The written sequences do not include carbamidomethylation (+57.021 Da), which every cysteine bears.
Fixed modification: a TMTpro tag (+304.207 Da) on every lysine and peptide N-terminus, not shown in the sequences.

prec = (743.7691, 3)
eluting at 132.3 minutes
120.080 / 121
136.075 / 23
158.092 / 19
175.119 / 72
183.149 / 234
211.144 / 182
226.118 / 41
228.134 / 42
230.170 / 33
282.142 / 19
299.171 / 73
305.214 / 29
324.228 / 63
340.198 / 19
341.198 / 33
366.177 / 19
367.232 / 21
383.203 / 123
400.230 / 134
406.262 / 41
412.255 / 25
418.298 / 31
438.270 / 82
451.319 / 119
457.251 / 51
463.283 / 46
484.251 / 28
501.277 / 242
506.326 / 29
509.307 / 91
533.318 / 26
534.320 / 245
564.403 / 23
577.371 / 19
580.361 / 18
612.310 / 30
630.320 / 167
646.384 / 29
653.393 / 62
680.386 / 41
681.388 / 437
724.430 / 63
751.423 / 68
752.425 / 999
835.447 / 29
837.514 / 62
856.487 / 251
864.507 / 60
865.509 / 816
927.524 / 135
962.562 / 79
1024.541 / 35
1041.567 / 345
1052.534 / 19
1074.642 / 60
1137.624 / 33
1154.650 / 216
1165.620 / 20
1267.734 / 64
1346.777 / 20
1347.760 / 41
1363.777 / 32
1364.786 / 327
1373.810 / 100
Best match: TGAFALPILNALLETPQR - very strong
Cleavages seen: 15 of 17
From protein: Probable ATP-dependent RNA helicase DDX47 (Ddx47, Q9CWX9)
Order taken from the database: P16-Q17
Peak annotations:
120.08 Imm-F
158.09 y1-17
175.12 y1
183.15 int(LP-28)
211.14 int(LP)
226.12 int(PQ)
228.13 int(LN)
299.17 int(LNA)
305.21 tag ion
324.23 int(LPI)
383.20 y3-17
400.23 y3
406.26 b1
412.26 int(ILNA)
438.27 int(PILN)
463.28 b2
484.25 y4-17
501.28 y4
506.33 a3
509.31 int(PILNA)
534.32 b3
612.31 y5-18
630.32 y5
653.39 a4
681.39 b4
724.43 a5
752.43 b5
837.51 a6
856.49 y7
865.51 b6
927.52 y8
962.56 b7
1024.54 y9-17
1041.57 y9
1137.62 y10-17
1154.65 y10
1267.73 y11
1346.78 y12-18
1347.76 y12-17
1364.79 y12
1373.81 b11

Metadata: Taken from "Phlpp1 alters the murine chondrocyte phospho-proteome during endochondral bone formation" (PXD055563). The sample was sourced from Mus musculus. Conditions of this sample: material: chondrocytes; extract: total protein (unenriched); fraction: 04. The protease used was trypsin. Spectra were acquired on Orbitrap Fusion Lumos.